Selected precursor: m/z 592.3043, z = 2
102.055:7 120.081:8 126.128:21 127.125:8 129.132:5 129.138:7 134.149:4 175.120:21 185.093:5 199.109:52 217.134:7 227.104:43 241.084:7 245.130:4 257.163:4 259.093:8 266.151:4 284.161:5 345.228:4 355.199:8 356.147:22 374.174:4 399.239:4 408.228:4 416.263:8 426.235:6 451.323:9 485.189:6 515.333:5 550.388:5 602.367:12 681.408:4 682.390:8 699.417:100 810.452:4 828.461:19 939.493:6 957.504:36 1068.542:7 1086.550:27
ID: PEEEPSVAAVR
Est. probability: 99%
Mods: none; Chemical formula: C50H82N14O19; Matched intensity: 84%; Bond coverage: 9 of 10; Termini: one end was not made by the enzyme; Stretches of unproven order: A9-V10
Fragment assignments:
102.055 7 imm E
120.081 8 unknown
126.128 21 unknown
127.125 8 unknown
129.132 5 unknown
129.138 7 unknown
134.149 4 unknown
175.120 21 y1
185.093 5 internal-PS
199.109 52 a2
217.134 7 unknown
227.104 43 b2
241.084 7 internal-EE-18
245.130 4 unknown
257.163 4 y2-17
259.093 8 internal-EE
266.151 4 internal-PSV-18
284.161 5 internal-PSV
345.228 4 y3
355.199 8 internal-PSVA
356.147 22 b3
374.174 4 unknown
399.239 4 y4-17
408.228 4 unknown
416.263 8 y4
426.235 6 internal-PSVAA
451.323 9 unknown
485.189 6 b4
515.333 5 y5
550.388 5 unknown
602.367 12 y6
681.408 4 y7-18
682.390 8 y7-17
699.417 100 y7
810.452 4 y8-18
828.461 19 y8
939.493 6 y9-18
957.504 36 y9
1068.542 7 y10-18
1086.550 27 y10

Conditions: Material from Mus musculus was analysed. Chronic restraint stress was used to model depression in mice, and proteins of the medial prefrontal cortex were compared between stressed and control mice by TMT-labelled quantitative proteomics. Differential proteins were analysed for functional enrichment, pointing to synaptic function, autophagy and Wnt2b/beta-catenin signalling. Conditions of this sample: material: medial prefrontal cortex. The enzyme used for digestion was trypsin. The mass spectrometer used for acquisition was Orbitrap Fusion Lumos.